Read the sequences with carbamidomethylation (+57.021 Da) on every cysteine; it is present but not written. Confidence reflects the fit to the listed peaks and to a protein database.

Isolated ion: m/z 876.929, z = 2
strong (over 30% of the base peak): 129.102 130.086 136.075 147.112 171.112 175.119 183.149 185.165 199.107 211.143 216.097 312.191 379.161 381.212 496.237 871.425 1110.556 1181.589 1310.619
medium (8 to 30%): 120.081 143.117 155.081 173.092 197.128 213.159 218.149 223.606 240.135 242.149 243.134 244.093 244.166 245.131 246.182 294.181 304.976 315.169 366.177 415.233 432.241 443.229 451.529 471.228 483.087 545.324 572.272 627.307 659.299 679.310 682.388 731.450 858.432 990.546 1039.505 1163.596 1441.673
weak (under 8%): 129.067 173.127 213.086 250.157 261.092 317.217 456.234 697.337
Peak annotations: 147.112: y1; 246.182: y2; 317.217: y3; 432.241: y4; 545.324: y5; 682.388: y6; 1039.505: y9; 1110.556: y10; 1181.589: y11; 1310.619: y12; 1441.673: y13; 199.107: b2; 312.191: b3; 443.229: b4; 572.272: b5; 129.102: y1-18; 130.086: y1-17; 1163.596: y11-18; 294.181: b3-18; 171.112: a2; 415.233: a4; 366.177: internal HLD; 471.228: internal PLME
Proposed sequence: TPLMEAAENNHLDAVK, high, 99%
Modified residues: none; Explained intensity: 46%; Cleavages seen: 12 of 15; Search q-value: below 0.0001; Observed mass: 1751.843 Da

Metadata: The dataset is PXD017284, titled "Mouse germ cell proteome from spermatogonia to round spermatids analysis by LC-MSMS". This sample is of Mus musculus origin. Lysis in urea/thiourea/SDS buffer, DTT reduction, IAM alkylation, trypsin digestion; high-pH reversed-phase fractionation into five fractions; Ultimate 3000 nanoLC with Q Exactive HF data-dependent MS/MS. Sample conditions: material: male germ cells; fraction: fraction 1. Peptides were generated by digestion with trypsin. The fragmentation method was HCD, and the measurements were made on Q Exactive HF.